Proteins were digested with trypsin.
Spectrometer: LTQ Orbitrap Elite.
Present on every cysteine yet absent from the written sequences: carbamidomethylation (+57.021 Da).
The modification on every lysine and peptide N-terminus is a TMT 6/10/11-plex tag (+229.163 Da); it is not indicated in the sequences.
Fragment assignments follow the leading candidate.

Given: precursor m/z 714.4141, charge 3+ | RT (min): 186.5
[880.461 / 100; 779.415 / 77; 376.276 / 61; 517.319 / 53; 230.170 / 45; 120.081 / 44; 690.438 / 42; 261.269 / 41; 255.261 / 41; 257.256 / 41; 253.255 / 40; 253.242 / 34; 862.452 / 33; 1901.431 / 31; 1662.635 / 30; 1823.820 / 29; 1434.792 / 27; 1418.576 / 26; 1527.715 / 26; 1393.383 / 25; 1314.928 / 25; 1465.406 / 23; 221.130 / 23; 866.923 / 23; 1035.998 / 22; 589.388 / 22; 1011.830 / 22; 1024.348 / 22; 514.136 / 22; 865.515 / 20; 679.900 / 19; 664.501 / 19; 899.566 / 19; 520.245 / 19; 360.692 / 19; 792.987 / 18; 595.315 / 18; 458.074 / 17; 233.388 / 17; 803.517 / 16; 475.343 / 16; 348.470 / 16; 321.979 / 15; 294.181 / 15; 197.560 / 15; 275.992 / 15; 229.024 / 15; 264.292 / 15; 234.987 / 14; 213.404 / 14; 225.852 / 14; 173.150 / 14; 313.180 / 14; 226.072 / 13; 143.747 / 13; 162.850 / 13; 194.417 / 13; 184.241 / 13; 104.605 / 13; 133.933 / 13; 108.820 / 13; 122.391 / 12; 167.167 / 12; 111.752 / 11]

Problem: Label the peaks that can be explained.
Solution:
376.28 y1 +K
475.34 y2 +V
589.39 y3 +N
690.44 y4 +T
803.52 y5 +L
517.32 b3 +SVT
779.42 b5 +FD
880.46 b6 +T
862.45 b6-H2O
120.08 F immonium
230.17 intact tag

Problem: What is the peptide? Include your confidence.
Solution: SVTFDTPLTFLTNVK
Match probability: 99%

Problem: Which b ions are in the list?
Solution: b3, b5 and b6.

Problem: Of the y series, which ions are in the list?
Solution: y1, y2, y3, y4 and y5.

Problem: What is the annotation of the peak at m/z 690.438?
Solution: m/z 690.438 is labelled y4, which refers to the last 4 residues (TNVK), charge 1+.